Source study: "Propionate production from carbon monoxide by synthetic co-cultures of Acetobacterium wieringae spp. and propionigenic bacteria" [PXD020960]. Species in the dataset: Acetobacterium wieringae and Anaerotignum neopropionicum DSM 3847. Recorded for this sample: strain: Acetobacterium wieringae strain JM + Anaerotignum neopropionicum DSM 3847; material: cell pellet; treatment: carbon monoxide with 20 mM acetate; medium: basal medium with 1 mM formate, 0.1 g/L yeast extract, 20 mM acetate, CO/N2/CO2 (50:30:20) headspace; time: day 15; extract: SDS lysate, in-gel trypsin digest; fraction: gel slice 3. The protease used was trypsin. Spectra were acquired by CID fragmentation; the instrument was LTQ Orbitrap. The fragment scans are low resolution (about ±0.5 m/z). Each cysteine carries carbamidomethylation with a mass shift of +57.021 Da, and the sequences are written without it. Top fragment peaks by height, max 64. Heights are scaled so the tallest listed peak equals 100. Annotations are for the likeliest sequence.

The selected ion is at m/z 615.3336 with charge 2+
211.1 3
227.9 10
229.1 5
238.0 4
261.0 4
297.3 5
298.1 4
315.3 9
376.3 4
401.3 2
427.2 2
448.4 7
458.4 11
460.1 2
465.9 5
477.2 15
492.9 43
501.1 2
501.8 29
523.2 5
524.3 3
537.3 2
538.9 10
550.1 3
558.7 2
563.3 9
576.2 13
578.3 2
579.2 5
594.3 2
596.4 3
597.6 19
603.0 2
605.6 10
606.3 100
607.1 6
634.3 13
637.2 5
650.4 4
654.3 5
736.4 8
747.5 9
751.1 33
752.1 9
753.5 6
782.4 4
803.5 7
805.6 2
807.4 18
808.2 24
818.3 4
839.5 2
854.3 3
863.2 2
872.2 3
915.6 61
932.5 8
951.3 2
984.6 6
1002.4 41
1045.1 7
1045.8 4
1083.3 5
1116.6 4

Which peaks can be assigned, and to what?
y2 261.0; y3 376.3; b4 427.2; y4 477.2; y5 576.2; prec-H2O 2+ 606.3; b6-NH3 637.2; b6 654.3; b7-NH3 736.4; b7 753.5; y7 803.5; y8 932.5

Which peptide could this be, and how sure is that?
1) ALLENIVTDNK (confidence 0.90)

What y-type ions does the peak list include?
y2, y3, y4, y5, y7 and y8.

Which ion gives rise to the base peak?
The annotation at m/z 606.3 is prec-H2O 2+, which stands for the whole peptide after loss of water.